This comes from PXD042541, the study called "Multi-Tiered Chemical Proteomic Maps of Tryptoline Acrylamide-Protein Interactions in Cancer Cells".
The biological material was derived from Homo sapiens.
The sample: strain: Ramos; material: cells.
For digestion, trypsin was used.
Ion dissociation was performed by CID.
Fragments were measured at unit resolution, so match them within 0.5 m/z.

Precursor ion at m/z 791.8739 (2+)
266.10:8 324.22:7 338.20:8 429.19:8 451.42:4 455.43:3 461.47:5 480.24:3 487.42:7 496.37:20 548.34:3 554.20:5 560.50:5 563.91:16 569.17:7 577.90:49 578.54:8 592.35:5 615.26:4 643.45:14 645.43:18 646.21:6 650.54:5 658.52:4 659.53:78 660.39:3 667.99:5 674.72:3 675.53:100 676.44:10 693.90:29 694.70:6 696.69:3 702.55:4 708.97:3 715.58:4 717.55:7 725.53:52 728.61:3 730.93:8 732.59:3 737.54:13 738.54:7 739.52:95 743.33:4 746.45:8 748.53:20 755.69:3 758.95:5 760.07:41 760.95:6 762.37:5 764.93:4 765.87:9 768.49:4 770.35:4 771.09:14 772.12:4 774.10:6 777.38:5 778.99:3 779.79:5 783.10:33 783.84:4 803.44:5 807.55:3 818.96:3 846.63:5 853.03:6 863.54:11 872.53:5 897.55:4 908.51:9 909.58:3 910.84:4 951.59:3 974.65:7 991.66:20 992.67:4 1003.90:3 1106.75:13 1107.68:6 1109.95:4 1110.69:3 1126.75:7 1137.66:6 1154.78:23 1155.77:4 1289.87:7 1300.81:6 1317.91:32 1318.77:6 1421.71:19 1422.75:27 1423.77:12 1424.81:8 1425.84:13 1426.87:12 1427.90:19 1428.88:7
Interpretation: [+304.2071]-RVDGMQYYC[+57.0215]S
Match confidence: 99%
Alternative assignments: none found
Chemical formula: C61[13C]7H104N16[15N]2O21S2; Calculated monoisotopic mass: 1581.7240 Da; Precursor mass error: +5.8 ppm; Bond coverage: 9 of 9; Protein's organism: Homo sapiens; Measured neutral mass: 1581.733 Da
Interpreted peaks: 675.53 = b3, 739.52 = b9(2+), 659.53 = b8(2+), 577.90 = b7(2+), 783.10 = precursor-H2O(2+), 1317.91 = b8, 1154.78 = b7, 991.66 = b6, 496.37 = b6(2+), 863.54 = b5, 676.44 = b3 M+1, 908.51 = y7, 266.10 = y2, 429.19 = y3, 974.65 = b6-NH3, 1318.77 = b8 M+1, 1137.66 = b7-NH3, 1300.81 = b8-NH3, 592.35 = y4, 560.50 = b2, 461.47 = b1, 846.63 = b5-NH3, 715.58 = b4-NH3, 658.52 = b3-NH3, 992.67 = b6 M+1, 1155.77 = b7 M+1, 732.59 = b4, 909.58 = y7 M+1